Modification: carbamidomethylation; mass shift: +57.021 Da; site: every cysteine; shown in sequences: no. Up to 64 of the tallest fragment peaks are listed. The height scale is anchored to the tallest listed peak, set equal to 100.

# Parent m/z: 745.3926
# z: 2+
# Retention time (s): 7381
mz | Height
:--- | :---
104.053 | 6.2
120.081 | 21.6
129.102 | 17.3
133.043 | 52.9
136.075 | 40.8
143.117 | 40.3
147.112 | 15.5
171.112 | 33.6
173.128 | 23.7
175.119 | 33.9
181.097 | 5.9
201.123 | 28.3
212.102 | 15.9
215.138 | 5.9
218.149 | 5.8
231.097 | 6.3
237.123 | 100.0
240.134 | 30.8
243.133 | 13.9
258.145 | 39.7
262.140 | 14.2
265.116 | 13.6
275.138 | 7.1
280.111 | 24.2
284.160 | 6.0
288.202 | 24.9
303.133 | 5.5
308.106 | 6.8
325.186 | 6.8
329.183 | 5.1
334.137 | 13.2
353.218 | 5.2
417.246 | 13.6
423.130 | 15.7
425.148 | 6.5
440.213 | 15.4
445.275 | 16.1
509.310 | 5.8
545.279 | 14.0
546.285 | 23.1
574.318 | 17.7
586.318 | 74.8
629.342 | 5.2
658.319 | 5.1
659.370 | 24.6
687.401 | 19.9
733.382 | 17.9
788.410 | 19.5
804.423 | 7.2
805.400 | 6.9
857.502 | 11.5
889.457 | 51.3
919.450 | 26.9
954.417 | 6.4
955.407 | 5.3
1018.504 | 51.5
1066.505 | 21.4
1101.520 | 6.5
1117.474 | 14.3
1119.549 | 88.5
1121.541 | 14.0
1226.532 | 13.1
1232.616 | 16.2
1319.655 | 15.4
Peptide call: GLSLTETELEELR - very strong
Modified residues: none; Molecular formula: C63H108N16O25; Calculated mass: 1488.7672 Da; Precursor mass error: +2.3 ppm; Share of listed intensity explained: 39%; Cleavages seen: 11 of 12; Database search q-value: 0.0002; Taxon: Mus musculus; Observed mass: 1488.771 Da; Stretches of unproven order: G1-L2
Fragment ions: 143.117 a2 | 171.112 b2 | 175.119 y1 | 240.134 b3-18 | 258.145 b3 | 288.202 y2 | 353.218 b4-18 | 417.246 y3 | 546.285 y4 | 659.370 y5 | 788.410 y6 | 889.457 y7 | 1018.504 y8 | 1119.549 y9 | 1232.616 y10 | 1319.655 y11

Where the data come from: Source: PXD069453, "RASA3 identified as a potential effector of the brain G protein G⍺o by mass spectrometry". Sample source (organism): Mus musculus. Recorded for this sample: material: whole brain lysate immunoprecipitate; treatment: anti-Gαo IP, GDP; dose: 100 µM nucleotide; extract: gel plug in-gel tryptic digest. The sample was digested using trypsin. The mass spectrometer used for acquisition was Q Exactive Plus.